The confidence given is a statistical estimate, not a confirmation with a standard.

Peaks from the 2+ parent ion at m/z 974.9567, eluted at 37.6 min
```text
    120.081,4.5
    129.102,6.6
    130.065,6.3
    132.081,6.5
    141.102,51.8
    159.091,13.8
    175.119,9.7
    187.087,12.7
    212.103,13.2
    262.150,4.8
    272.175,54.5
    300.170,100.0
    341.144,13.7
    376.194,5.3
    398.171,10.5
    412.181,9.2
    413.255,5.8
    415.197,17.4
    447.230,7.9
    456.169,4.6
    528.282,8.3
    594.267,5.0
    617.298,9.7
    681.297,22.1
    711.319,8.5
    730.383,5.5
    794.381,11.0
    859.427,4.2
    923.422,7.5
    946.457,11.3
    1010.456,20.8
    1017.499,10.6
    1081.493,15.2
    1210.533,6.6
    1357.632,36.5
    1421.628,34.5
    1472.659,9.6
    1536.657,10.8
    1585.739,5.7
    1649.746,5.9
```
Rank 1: IWLDPNEASEISM[Oxidation]ANSR
Match confidence: near certain
Modifications: oxidation on M13
Chemical formula: C82H129N23O30S
Theoretical neutral mass: 1947.8996 Da
Precursor error: -0.4 ppm
Explained intensity: 84%
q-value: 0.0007
Residues the ladder does not order: I1-W2, P5-N6
Peak identities: Imm-W 159.091, y1 175.119, internal-PN 212.103, y2 262.150, a2 272.175, b2 300.170, internal-PNE 341.144, y3 376.194, internal-PNEA 412.181, b3 413.255, internal-WLD 415.197, y4 447.230, internal-DPNE 456.169, b4 528.282, y5 594.267, y6-CH4SO 617.298, y6 681.297, y13++ 711.319, y7-CH4SO 730.383, y7 794.381, y8-CH4SO 859.427, y8 923.422, y9-CH4SO 946.457, y9 1010.456, y10-CH4SO 1017.499, y10 1081.493, y11 1210.533, y13-CH4SO 1357.632, y13 1421.628, y14-CH4SO 1472.659, y14 1536.657, y15-CH4SO 1585.739, y15 1649.746

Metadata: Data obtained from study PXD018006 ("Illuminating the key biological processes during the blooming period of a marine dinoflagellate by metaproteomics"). Source organism: Prorocentrum donghaiense. Sample details: material: cells (field phytoplankton); setting: coastal sea, dinoflagellate bloom area; extract: tryptic peptides, high-pH reversed-phase fraction. enzyme=trypsin. Spectra from Q Exactive HF, fragmentation method HCD.